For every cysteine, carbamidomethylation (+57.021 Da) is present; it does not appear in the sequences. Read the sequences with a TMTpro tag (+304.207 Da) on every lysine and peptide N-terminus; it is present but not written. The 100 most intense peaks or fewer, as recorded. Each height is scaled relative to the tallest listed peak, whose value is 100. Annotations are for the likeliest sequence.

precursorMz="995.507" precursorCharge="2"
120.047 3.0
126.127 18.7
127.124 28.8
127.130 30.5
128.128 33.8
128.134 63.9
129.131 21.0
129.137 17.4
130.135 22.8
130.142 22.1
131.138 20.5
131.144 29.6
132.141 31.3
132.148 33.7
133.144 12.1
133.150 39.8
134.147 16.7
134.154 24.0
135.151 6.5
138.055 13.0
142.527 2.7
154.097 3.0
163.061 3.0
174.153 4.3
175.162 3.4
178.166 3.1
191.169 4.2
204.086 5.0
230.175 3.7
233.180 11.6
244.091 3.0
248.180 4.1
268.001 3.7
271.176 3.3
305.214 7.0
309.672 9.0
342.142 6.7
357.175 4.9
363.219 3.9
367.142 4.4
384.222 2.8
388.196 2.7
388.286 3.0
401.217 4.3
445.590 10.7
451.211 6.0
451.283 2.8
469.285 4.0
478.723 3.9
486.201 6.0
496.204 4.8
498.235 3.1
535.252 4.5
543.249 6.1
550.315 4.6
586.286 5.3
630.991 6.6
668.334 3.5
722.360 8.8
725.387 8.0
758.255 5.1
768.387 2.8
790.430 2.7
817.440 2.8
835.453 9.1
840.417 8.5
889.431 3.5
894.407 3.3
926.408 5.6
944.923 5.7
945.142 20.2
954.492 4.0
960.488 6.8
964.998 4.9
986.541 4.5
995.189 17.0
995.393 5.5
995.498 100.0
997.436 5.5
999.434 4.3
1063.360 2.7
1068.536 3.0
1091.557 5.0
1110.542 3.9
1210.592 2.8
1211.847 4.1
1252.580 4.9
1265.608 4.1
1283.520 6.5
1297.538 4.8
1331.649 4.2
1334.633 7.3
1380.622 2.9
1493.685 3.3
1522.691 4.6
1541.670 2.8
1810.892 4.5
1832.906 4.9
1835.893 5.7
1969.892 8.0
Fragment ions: {"725.387": "y3+", "840.417": "y4+", "1068.536": "y6+", "722.360": "b4+", "835.453": "b5+", "1265.608": "b9+", "817.440": "b5-H2O+", "451.283": "a2+", "995.498": "precursor++", "305.214": "whole tag", "126.127": "reporter ion", "127.124": "reporter ion", "127.130": "reporter ion", "128.128": "reporter ion", "128.134": "reporter ion", "129.131": "reporter ion", "129.137": "reporter ion", "130.135": "reporter ion", "130.142": "reporter ion", "131.138": "reporter ion", "131.144": "reporter ion", "132.141": "reporter ion", "132.148": "reporter ion", "133.144": "reporter ion", "133.150": "reporter ion", "134.147": "reporter ion", "134.154": "reporter ion", "135.151": "reporter ion"}
Possible peptides:
* SSENLSLDDCNK 90%
Chemical formula: C69[13C]14H138N18[15N]4O31S
Calculated monoisotopic mass: 1988.9970 Da
Matched intensity: 63%
Bond coverage: 5 of 11
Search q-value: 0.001
Taxon: Homo sapiens
Precursor neutral mass: 1988.999 Da
Order taken from the database: S1-N4, L7-D8, C10-K12

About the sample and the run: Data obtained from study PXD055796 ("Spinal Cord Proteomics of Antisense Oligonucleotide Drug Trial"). The specimen is from Homo sapiens. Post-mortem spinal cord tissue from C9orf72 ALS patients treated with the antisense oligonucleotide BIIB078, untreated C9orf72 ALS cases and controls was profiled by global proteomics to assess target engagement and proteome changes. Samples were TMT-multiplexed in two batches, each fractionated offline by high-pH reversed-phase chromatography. Sample details: run type: fraction series; material: spinal cord tissue; extract: high-pH reversed-phase peptide fraction; fraction: 55. Digestion enzyme: trypsin. MS instrument: Orbitrap Astral | fragmentation: HCD.